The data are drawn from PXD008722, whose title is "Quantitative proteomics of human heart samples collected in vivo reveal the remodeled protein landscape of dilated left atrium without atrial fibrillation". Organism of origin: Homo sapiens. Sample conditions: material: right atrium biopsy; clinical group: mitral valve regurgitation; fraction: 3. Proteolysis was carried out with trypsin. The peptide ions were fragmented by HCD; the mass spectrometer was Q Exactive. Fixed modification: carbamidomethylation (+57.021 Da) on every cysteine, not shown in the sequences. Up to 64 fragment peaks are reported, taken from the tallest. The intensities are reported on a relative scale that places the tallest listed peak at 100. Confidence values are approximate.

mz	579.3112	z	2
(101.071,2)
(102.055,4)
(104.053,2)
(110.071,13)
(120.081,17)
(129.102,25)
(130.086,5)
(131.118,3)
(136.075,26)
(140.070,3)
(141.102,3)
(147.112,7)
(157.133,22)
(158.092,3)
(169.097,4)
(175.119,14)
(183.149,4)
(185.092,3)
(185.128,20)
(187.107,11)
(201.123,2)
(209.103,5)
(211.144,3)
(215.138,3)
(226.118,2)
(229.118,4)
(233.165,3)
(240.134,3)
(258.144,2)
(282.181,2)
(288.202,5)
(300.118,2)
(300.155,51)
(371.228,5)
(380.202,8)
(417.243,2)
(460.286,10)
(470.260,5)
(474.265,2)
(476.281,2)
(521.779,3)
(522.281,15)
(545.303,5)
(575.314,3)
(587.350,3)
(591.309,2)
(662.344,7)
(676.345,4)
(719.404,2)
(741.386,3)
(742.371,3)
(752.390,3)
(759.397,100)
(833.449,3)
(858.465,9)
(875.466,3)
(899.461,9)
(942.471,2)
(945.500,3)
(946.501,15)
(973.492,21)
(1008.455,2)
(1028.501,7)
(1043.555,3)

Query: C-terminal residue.
R (arginine).

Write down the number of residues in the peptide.
The peptide has 11 residues.

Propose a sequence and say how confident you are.
ALDVPSDITAR
Confidence: confident, 99%

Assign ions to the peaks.
759.40 y7, 300.16 b3, 157.13 a2, 973.49 y9, 185.13 b2, 175.12 y1, 460.29 y4, 858.47 y8, 380.20 y7(2+), 662.34 y6, 229.12 internal LD, 575.31 y5, 742.37 y7-NH3, 185.09 internal PS, 158.09 y1-NH3, 741.39 y7-H2O, 215.14 internal IT, 201.12 internal LD-CO, 300.12 internal PSD

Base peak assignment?
m/z 759.397 is assigned as y7, that is, the last 7 residues (PSDITAR), charge 1+.

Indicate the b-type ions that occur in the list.
b2 and b3.